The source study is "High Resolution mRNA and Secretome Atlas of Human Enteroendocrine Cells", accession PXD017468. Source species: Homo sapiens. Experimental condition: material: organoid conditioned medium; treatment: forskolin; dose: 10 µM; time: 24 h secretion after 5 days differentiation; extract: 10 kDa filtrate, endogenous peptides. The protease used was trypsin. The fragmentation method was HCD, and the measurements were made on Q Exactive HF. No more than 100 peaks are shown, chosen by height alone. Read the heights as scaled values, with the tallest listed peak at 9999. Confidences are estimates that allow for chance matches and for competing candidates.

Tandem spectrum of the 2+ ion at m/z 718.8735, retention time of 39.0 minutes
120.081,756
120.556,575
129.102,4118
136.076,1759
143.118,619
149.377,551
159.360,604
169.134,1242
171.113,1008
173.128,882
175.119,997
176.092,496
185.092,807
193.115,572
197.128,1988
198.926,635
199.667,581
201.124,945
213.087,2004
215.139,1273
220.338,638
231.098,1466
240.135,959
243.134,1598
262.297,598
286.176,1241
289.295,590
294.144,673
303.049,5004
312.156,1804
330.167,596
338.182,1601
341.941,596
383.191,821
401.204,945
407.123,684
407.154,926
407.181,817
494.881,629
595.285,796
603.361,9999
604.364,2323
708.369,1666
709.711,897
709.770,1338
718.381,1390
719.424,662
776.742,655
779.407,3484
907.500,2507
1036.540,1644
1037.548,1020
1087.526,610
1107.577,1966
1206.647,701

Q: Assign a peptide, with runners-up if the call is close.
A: ETVAEKALQEYR, 99%

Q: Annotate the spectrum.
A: 175.119 (y_1); 338.182 (y_2); 595.285 (y_4); 708.369 (y_5); 779.407 (y_6); 907.500 (y_7); 1036.540 (y_8); 1107.577 (y_9); 1206.647 (y_10); 231.098 (b_2); 330.167 (b_3); 401.204 (b_4); 213.087 (b_2-H2O); 312.156 (b_3-H2O); 383.191 (b_4-H2O); 136.076 (imm. Y); 1037.548 (y_8 isotope)

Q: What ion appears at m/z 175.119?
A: That peak, m/z 175.119, is y_1: the last residue (R), charge 1+.

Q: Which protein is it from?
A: Clusterin (CLU, P10909), residues 432 to 443.

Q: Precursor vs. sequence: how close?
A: +1.2 ppm, based on a calculated m/z of 718.8726.